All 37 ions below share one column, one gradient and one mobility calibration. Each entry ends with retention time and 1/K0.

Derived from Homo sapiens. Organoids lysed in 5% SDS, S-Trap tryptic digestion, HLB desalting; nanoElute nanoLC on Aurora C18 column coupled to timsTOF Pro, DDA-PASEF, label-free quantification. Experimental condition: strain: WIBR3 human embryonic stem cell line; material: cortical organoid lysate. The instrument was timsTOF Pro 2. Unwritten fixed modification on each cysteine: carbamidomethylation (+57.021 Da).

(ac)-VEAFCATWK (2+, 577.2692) RT 66.8 min; 1/K0 = 0.846
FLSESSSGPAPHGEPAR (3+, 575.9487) RT 20.7 min; 1/K0 = 0.835
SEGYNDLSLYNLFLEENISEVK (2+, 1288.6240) RT 91.6 min; 1/K0 = 1.258
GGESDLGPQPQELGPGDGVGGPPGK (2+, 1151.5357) RT 45.0 min; 1/K0 = 1.163
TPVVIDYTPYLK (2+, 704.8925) RT 59.8 min; 1/K0 = 0.972
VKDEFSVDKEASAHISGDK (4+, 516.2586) RT 25.8 min; 1/K0 = 0.780
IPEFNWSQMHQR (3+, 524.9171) RT 45.7 min; 1/K0 = 0.753
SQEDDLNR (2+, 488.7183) RT 5.8 min; 1/K0 = 0.778
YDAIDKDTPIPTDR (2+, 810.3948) RT 34.1 min; 1/K0 = 0.994
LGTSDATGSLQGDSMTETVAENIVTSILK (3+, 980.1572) RT 101.1 min; 1/K0 = 1.003
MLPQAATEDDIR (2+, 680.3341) RT 34.3 min; 1/K0 = 0.931
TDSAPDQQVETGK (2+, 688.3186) RT 10.5 min; 1/K0 = 0.898
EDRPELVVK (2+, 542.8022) RT 18.9 min; 1/K0 = 0.887
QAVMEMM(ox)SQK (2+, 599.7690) RT 16.3 min; 1/K0 = 0.855
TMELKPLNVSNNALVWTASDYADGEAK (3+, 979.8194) RT 68.4 min; 1/K0 = 1.014
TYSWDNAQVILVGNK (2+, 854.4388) RT 59.6 min; 1/K0 = 1.036
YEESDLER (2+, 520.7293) RT 15.2 min; 1/K0 = 0.828
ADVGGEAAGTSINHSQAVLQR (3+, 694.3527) RT 30.7 min; 1/K0 = 0.889
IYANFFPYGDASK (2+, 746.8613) RT 58.0 min; 1/K0 = 0.983
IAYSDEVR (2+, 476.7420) RT 18.8 min; 1/K0 = 0.795
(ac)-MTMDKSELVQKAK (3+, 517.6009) RT 32.1 min; 1/K0 = 0.777
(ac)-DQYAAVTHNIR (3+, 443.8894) RT 22.4 min; 1/K0 = 0.719
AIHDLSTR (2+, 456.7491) RT 7.6 min; 1/K0 = 0.794
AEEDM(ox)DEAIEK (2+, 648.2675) RT 11.7 min; 1/K0 = 0.887
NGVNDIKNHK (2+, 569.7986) RT 3.6 min; 1/K0 = 0.862
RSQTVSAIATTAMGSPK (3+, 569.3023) RT 31.8 min; 1/K0 = 0.866
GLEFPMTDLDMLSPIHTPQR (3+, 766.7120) RT 81.2 min; 1/K0 = 0.898
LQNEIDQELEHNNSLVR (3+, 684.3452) RT 45.6 min; 1/K0 = 0.894
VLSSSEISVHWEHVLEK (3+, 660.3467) RT 55.0 min; 1/K0 = 0.880
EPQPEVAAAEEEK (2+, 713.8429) RT 21.8 min; 1/K0 = 0.933
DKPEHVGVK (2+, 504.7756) RT 2.4 min; 1/K0 = 0.788
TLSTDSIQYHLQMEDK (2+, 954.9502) RT 45.4 min; 1/K0 = 1.115
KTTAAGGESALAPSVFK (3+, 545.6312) RT 34.9 min; 1/K0 = 0.856
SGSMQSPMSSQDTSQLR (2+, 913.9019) RT 30.0 min; 1/K0 = 1.046
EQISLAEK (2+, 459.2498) RT 18.2 min; 1/K0 = 0.793
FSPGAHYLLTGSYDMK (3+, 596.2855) RT 50.4 min; 1/K0 = 0.828
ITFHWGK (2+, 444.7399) RT 31.0 min; 1/K0 = 0.767